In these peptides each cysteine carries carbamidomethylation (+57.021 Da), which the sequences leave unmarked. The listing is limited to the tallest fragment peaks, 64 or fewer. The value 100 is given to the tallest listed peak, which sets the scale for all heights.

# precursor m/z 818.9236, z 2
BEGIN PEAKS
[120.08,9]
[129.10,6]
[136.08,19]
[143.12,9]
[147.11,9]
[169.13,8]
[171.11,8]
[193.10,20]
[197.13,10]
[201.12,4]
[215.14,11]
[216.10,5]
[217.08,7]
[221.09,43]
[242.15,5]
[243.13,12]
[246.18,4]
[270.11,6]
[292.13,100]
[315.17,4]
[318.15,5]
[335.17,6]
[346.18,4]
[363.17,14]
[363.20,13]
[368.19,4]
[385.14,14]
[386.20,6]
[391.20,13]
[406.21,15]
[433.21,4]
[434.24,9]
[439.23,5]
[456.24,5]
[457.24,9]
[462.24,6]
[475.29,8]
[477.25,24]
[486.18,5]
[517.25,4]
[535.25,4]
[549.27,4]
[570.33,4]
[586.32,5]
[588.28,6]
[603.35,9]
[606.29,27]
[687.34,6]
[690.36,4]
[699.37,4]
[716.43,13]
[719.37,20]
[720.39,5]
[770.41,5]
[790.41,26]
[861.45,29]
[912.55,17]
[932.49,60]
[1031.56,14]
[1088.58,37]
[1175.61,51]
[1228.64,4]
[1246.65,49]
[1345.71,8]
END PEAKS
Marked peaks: 129.10 = y(1)-H2O; 136.08 = imm(Y); 143.12 = AV-CO internal; 147.11 = y(1); 171.11 = AV internal; 193.10 = a(2); 215.14 = IE-CO internal; 216.10 = ASG internal; 221.09 = b(2); 242.15 = AVA internal; 243.13 = IE internal; 246.18 = y(2); 292.13 = b(3); 315.17 = VASG internal; 363.20 = a(4); 391.20 = b(4); 406.21 = y(3); 462.24 = b(5); 477.25 = y(4); 549.27 = b(6); 588.28 = b(7)-H2O; 606.29 = b(7); 687.34 = b(8)-H2O; 719.37 = y(6); 790.41 = y(7); 861.45 = y(8); 932.49 = y(9); 1031.56 = b(12); 1088.58 = y(11); 1175.61 = y(12); 1228.64 = y(13)-H2O; 1246.65 = y(13); 1345.71 = y(14)
Best hit: GYAVASGVAAAIEACVK [99%]
Modifications: only the fixed ones | Matched intensity: 75% | Backbone bonds with an ion: 15 of 16 | Taxon: Anaerostipes caccae

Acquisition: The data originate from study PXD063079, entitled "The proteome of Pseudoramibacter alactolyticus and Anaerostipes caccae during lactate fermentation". Species in the dataset: Anaerostipes caccae and Pseudoramibacter alactolyticus. Mid-exponential cell pellets lysed by bead beating in deoxycholate/B-PER, TCA precipitation, reduction/alkylation, trypsin digestion, C18 tip cleanup; label-free nanoLC-MS/MS on Q Exactive, C18, positive mode, Top10 DDA. Conditions of this sample: material: cells; time: mid-exponential phase. The digestion used trypsin. Acquisition: HCD on Q Exactive.